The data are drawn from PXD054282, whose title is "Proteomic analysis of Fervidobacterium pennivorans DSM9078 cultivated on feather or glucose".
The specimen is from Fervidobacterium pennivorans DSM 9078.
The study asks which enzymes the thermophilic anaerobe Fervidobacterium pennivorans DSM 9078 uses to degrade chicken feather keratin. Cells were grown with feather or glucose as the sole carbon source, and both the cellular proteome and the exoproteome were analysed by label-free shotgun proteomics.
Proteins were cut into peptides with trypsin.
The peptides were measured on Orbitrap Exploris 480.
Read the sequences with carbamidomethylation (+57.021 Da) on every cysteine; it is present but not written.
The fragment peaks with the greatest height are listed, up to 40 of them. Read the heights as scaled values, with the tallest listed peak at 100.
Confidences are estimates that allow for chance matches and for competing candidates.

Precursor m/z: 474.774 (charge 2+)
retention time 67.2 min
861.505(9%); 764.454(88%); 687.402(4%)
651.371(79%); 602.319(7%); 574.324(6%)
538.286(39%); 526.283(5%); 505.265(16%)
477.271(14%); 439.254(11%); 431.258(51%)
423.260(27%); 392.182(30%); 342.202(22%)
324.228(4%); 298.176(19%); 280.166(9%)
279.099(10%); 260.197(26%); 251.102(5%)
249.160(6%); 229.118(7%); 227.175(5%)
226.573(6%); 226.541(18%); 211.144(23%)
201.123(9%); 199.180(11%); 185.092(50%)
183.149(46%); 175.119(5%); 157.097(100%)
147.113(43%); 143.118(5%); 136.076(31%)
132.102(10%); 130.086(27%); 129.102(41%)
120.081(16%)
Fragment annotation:
mz,ion
129.102,y1-18
130.086,y1-17
136.076,Y immonium
147.113,y1
157.097,a2
183.149,PL-28 internal
185.092,b2
199.180,LI-28 internal
201.123,ID-28 internal
211.144,PL internal
227.175,LI internal
229.118,ID internal
251.102,DY-28 internal
260.197,y2
279.099,DY internal
280.166,b3-18
298.176,b3
324.228,PLI internal
342.202,LID internal
392.182,IDY internal
423.260,y3
431.258,y7^2
439.254,PLID internal
505.265,LIDY internal
526.283,b5
538.286,y4
602.319,PLIDY internal
651.371,y5
764.454,y6
861.505,y7
Potential peptides:
* SPLIDYLK, 99%
PTMs: none | Elemental formula: C45H73N9O13 | Bonds covered: 7 of 7 | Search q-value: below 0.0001 | Taxon: Fervidobacterium pennivorans | Observed mass: 947.533 Da | Residues the ladder does not order: none